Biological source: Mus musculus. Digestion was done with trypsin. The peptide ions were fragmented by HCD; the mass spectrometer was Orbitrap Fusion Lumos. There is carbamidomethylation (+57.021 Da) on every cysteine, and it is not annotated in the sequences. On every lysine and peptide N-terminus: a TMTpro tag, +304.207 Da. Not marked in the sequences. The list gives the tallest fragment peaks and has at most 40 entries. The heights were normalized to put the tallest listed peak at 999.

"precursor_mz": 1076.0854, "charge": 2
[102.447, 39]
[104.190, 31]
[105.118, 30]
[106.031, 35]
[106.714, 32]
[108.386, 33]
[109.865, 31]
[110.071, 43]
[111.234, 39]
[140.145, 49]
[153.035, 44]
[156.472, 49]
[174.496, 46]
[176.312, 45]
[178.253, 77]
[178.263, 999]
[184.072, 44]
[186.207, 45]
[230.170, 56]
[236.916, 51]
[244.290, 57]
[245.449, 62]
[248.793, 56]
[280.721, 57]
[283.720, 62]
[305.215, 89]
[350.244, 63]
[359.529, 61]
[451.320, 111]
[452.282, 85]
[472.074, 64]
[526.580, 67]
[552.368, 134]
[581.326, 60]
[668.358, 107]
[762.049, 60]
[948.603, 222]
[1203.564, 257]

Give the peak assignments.
451.320 = y1 +K, 552.368 = y2 +T, 948.603 = y6, 452.282 = b1 +F, 581.326 = b2 +E, 668.358 = b3 +S, 1203.564 = b7, 305.215 = whole tag

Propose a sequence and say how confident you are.
FESFCLDPSLVTK (confident, 99%)

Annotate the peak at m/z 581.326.
Peak at m/z 581.326, assigned b2: the first 2 residues (FE), charge 1+.

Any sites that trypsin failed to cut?
No, none.

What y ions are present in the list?
y1, y2 and y6.

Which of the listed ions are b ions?
b1, b2, b3 and b7.